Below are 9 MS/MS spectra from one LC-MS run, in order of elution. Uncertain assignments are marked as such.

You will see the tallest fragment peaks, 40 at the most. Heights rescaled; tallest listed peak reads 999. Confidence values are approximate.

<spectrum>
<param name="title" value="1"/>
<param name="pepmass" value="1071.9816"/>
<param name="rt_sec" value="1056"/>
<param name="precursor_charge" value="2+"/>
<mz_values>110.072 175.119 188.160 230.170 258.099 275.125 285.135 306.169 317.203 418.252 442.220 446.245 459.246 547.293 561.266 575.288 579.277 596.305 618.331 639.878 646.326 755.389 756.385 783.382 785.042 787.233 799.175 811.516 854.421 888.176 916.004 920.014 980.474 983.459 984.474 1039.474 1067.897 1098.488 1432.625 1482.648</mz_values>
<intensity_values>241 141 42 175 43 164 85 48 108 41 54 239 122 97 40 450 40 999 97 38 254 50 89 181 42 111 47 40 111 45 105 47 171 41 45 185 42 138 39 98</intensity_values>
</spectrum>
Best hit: [TMT6plex]-SEEAHAEDSVM[Oxidation]DHHFR selected as M+1
Chance of being right: 99%
Could also be: none in contention
Calculated mass: 2140.9435 Da
Bond coverage: 11 of 15
Protein: SERPINE1 mRNA-binding protein 1 (Serbp1, Q9CY58)
Marked peaks: 175.119 (y_1), 459.246 (y_3), 596.305 (y_4), 317.203 (b_1), 446.245 (b_2), 575.288 (b_3), 646.326 (b_4), 783.382 (b_5), 854.421 (b_6), 983.459 (b_7), 1098.488 (b_8), 442.220 (y_3-NH3), 579.277 (y_4-NH3), 980.474 (y_8-CH4SO), 1482.648 (b_12-CH4SO), 418.252 (a_2), 547.293 (a_3), 618.331 (a_4), 755.389 (a_5), 1039.474 (parent-CH4SO++), 275.125 (internal-HH), 285.135 (internal-HF), 110.072 (Imm-H), 230.170 (whole tag), 756.385 (a_5 13C)

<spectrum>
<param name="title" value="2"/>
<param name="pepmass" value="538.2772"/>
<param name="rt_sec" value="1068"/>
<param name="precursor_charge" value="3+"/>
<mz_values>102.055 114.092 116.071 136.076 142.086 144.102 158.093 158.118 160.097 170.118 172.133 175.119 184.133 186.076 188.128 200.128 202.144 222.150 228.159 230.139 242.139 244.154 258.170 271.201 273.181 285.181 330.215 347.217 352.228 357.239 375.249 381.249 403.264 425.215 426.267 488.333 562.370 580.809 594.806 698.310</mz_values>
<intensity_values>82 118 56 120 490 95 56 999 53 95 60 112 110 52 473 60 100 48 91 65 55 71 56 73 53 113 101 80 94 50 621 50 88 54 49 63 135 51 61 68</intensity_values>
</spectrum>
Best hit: [TMT6plex]-GRLQ[Deamidated]TESGEYSR
Chance of being right: 40%
Could also be: another sequence or form (confidence 60%)
Marked peaks: 175.119 (y_1), 425.215 (y_3), 698.310 (y_6), 222.150 (b_2++), 594.806 (b_9++), 158.093 (y_1-NH3), 426.267 (b_2-NH3), 102.055 (Imm-E), 136.076 (Imm-Y)

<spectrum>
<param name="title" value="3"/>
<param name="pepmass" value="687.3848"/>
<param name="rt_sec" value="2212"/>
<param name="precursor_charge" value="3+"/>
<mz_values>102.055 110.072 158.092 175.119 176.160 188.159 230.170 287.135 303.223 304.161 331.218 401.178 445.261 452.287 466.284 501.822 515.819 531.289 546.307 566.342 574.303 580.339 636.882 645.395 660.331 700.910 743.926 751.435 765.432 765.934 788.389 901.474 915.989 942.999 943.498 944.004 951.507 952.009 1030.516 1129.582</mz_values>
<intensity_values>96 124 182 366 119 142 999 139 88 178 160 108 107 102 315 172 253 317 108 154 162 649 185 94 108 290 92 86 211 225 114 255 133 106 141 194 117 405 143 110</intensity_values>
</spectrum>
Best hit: not identified

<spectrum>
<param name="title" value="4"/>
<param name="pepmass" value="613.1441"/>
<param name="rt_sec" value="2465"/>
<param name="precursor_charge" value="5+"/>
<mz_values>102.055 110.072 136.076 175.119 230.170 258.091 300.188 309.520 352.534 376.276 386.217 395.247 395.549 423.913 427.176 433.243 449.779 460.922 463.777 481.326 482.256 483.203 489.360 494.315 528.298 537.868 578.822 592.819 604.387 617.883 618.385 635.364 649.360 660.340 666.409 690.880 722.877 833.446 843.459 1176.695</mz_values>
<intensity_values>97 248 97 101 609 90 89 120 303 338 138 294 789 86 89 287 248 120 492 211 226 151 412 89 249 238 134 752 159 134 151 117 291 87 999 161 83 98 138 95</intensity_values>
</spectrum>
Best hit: [TMT6plex]-DSK[TMT6plex]HEELM[Oxidation]LGDPC[Carbamidomethyl]LK[TMT6plex]DLK[TMT6plex] selected as M+1
Chance of being right: 99%
Could also be: none in contention
Calculated mass: 3059.6807 Da
Bond coverage: 13 of 17
Protein: Bifunctional glutamate/proline--tRNA ligase (Eprs1, Q8CGC7)
Marked peaks: 376.276 (y_1), 489.360 (y_2), 604.387 (y_3), 481.326 (y_4++), 537.868 (y_5++), 617.883 (y_6++), 666.409 (y_7++), 395.247 (b_3++), 463.777 (b_4++), 309.520 (b_4+++), 528.298 (b_5++), 352.534 (b_5+++), 592.819 (b_6++), 395.549 (b_6+++), 649.360 (b_7++), 433.243 (b_7+++), 722.877 (b_8++), 482.256 (b_8+++), 258.091 (internal-PC[Carbamidomethyl]), 843.459 (internal-PC[Carbamidomethyl]LK[TMT6plex]D), 102.055 (Imm-E), 110.072 (Imm-H), 230.170 (whole tag), 618.385 (y_6++ 13C)

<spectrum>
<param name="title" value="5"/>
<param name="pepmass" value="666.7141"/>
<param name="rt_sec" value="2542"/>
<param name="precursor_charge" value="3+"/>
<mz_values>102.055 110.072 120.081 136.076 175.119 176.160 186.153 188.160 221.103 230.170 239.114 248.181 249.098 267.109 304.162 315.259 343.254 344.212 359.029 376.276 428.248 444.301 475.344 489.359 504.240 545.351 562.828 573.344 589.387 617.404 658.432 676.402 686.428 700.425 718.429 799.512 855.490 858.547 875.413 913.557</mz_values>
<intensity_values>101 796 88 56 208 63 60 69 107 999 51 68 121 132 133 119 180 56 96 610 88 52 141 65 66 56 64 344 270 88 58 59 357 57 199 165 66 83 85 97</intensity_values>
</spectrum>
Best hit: [TMT6plex]-LTEIINTQ[Deamidated]HENVK[TMT6plex]
Chance of being right: 85%
Could also be: [TMT6plex]-LTEIIN[Deamidated]TQHENVK[TMT6plex] (confidence 5%)
Calculated mass: 1997.1199 Da
Bond coverage: 11 of 12
Protein: Glycerol-3-phosphate dehydrogenase [NAD(+)], cytoplasmic (Gpd1, P13707)
Marked peaks (top candidate): 376.276 (y_1), 475.344 (y_2), 589.387 (y_3), 718.429 (y_4), 855.490 (y_5), 428.248 (y_5++), 343.254 (b_1), 444.301 (b_2), 573.344 (b_3), 686.428 (b_4), 799.512 (b_5), 913.557 (b_6), 700.425 (y_4-H2O), 315.259 (a_1), 545.351 (a_3), 658.432 (a_4), 239.114 (internal-Q[Deamidated]H-CO), 267.109 (internal-Q[Deamidated]H), 102.055 (Imm-E), 110.072 (Imm-H), 230.170 (whole tag)

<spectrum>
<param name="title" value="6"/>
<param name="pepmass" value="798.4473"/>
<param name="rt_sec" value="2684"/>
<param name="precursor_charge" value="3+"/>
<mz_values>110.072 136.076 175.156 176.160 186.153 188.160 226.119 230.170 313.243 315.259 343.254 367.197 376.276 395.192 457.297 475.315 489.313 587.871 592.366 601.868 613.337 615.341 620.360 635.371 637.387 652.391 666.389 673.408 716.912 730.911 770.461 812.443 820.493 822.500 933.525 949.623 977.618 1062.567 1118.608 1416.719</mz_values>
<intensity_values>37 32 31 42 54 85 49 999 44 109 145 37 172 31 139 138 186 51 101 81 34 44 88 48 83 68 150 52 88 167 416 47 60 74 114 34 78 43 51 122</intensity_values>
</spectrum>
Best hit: [TMT6plex]-LNYK[TMT6plex]PQEEYPD[Dehydrated]LSK[TMT6plex]
Chance of being right: 75%
Could also be: [TMT6plex]-LNYK[TMT6plex]PQEEYPDLS[Dehydrated]K[TMT6plex] (confidence 15%)
Protein: Creatine kinase M-type (Ckm, P07310)
Marked peaks (top candidate): 376.276 (y_1), 673.408 (y_4), 770.461 (y_5), 933.525 (y_6), 1062.567 (y_7), 1416.719 (y_10), 343.254 (b_1), 457.297 (b_2), 620.360 (b_3), 977.618 (b_4), 489.313 (b_4++), 601.868 (b_6++), 666.389 (b_7++), 730.911 (b_8++), 812.443 (b_9++), 315.259 (a_1), 592.366 (a_3), 949.623 (a_4), 226.119 (internal-PQ), 395.192 (internal-PD[Dehydrated]LS), 635.371 (internal-NYK[TMT6plex]), 136.076 (Imm-Y), 230.170 (whole tag)

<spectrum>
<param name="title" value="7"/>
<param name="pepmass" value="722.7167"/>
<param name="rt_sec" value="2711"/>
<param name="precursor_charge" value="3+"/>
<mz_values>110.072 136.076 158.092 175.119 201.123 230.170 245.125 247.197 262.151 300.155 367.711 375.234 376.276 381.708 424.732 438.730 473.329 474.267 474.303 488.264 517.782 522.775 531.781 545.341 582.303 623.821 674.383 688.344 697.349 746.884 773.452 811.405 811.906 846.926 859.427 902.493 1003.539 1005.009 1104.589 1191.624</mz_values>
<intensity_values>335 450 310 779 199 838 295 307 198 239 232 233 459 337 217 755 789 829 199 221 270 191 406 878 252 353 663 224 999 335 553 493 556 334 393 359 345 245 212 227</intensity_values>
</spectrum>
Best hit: [TMT6plex]-W[Trp->Kynurenin]RGENVSTTEVEAVLSR
Chance of being right: 85%
Could also be: another sequence or form (confidence 15%)
Calculated mass: 2165.1280 Da
Bond coverage: 13 of 16
Protein: Long-chain fatty acid transport protein 1 (Slc27a1, Q60714)
Marked peaks: 175.119 (y_1), 262.151 (y_2), 375.234 (y_3), 474.303 (y_4), 545.341 (y_5), 674.383 (y_6), 773.452 (y_7), 902.493 (y_8), 1003.539 (y_9), 1104.589 (y_10), 1191.624 (y_11), 381.708 (b_4++), 438.730 (b_5++), 488.264 (b_6++), 531.781 (b_7++), 582.303 (b_8++), 697.349 (b_10++), 746.884 (b_11++), 811.405 (b_12++), 846.926 (b_13++), 158.092 (y_1-NH3), 245.125 (y_2-NH3), 859.427 (b_5-NH3), 522.775 (b_7-H2O++), 623.821 (b_9-H2O++), 688.344 (b_10-H2O++), 201.123 (internal-LS), 300.155 (internal-VEA), 230.170 (whole tag), 811.906 (b_12++ 13C)

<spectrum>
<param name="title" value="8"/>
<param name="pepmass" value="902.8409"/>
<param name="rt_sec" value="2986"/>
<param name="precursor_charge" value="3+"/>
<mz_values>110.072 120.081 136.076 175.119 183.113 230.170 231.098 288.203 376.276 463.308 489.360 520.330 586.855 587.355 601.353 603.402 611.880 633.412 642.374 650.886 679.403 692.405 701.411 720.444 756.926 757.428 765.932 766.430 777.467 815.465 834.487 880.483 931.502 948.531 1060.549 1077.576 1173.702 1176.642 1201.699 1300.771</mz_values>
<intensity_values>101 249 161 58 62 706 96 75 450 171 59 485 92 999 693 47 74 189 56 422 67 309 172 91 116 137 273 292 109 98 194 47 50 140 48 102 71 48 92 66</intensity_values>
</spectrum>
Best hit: [TMT6plex]-EK[TMT6plex]GAD[Dehydrated]FLVTEVENGGSLGSK[TMT6plex]
Chance of being right: 75%
Could also be: [TMT6plex]-E[Dehydrated]K[TMT6plex]GADFLVTEVENGGSLGSK[TMT6plex] (confidence 10%); another sequence or form (confidence 15%)
Protein: Pyruvate kinase PKM (Pkm, P52480)
Marked peaks (top candidate): 376.276 (y_1), 463.308 (y_2), 520.330 (y_3), 633.412 (y_4), 720.444 (y_5), 777.467 (y_6), 834.487 (y_7), 948.531 (y_8), 1077.576 (y_9), 1176.642 (y_10), 1201.699 (b_7), 601.353 (b_7++), 1300.771 (b_8), 650.886 (b_8++), 701.411 (b_9++), 765.932 (b_10++), 815.465 (b_11++), 931.502 (y_8-NH3), 1060.549 (y_9-NH3), 642.374 (b_8-NH3++), 692.405 (b_9-H2O++), 756.926 (b_10-H2O++), 1173.702 (a_7), 231.098 (internal-TE), 120.081 (Imm-F), 230.170 (whole tag), 757.428 (b_10-H2O++ 13C), 766.430 (b_10++ 13C)

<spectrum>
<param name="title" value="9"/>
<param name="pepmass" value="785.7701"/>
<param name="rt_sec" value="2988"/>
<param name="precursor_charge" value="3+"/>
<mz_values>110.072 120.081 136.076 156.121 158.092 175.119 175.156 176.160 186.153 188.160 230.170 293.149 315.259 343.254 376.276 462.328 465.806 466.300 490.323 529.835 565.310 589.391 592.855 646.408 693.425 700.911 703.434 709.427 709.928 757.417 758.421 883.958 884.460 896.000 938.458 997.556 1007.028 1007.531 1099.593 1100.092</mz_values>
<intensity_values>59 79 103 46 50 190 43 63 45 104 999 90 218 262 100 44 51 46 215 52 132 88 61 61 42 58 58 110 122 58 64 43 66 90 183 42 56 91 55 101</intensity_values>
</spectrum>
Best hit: [TMT6plex]-IFVGGIK[TMT6plex]EDTE[Methyl]EYNLR
Chance of being right: 45%
Could also be: [TMT6plex]-IFVGGIK[TMT6plex]EDTEE[Methyl]YNLR (confidence 45%)
Marked peaks (top candidate): 175.119 (y_1), 565.310 (y_4), 938.458 (y_7), 883.958 (y_13++), 1007.028 (y_15++), 343.254 (b_1), 490.323 (b_2), 589.391 (b_3), 646.408 (b_4), 703.434 (b_5), 709.427 (b_9++), 896.000 (b_12++), 158.092 (y_1-NH3), 700.911 (b_9-NH3++), 315.259 (a_1), 462.328 (a_2), 120.081 (Imm-F), 136.076 (Imm-Y), 230.170 (whole tag), 709.928 (b_9++ 13C), 884.460 (y_13++ 13C), 1007.531 (y_15++ 13C)

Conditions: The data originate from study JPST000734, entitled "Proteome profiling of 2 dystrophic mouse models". The sample was obtained from Mus musculus. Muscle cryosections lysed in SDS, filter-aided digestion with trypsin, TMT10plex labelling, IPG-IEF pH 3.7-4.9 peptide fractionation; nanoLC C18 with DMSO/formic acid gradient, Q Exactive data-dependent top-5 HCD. Sample details: strain: C57BL/6 background; material: tibialis anterior muscle; health: mixed: healthy and Duchenne muscular dystrophy models; multiplexed genotypes: wild type, mdx, mdx52 (3 mice each); fraction: IEF fraction 68. The protein sample was treated with trypsin for digestion. Instrument: Q Exactive; fragmentation: HCD.